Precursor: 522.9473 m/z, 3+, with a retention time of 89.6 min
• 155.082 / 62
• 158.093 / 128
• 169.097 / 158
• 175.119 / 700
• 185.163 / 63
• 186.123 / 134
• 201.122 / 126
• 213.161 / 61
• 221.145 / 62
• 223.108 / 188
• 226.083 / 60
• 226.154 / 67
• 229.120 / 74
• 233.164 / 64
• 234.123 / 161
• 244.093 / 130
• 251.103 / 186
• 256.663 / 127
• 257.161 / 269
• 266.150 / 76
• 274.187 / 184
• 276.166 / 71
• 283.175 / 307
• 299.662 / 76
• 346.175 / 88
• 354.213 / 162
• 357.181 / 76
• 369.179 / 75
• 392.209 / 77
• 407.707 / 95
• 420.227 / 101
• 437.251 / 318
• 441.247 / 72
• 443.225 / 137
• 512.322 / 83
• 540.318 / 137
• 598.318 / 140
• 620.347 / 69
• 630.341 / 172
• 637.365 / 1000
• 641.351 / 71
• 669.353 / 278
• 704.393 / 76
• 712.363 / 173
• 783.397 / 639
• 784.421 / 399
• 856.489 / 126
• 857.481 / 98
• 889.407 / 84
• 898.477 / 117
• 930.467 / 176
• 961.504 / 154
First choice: APK[Carbamidomethyl]SVENFLSYVR
Estimated confidence: 40%
Alternatives: [Carbamidomethyl]-APKSVENFLSYVR, 30%
Localization is not certain.
Labelled peaks for the first candidate: y1-NH3 at 158.093, b2 at 169.097, y1 at 175.119, internal-LS at 201.122, internal-SY-CO at 223.108, internal-EN-H2O at 226.083, internal-VE at 229.120, internal-EN at 244.093, internal-SY at 251.103, y2-NH3 at 257.161, y2 at 274.187, internal-PK[Carbamidomethyl] at 283.175, b3 at 354.213, b7++ at 392.209, y3-NH3 at 420.227, y3 at 437.251, b4 at 441.247, a5 at 512.322, b5 at 540.318, y10-H2O++ at 598.318, y5-NH3 at 620.347, y5 at 637.365, b6 at 669.353, internal-PK[Carbamidomethyl]SVEN at 712.363, b7 at 783.397, y7 at 898.477, b8 at 930.467

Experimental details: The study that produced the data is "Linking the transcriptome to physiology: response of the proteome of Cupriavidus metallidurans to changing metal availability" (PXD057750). The sample under study is from Cupriavidus metallidurans CH34. Conditions of this sample: medium: Tris-buffered mineral salt medium with sodium gluconate. Proteolysis: trypsin. The spectra come from Orbitrap Exploris 480, and fragmentation was by HCD.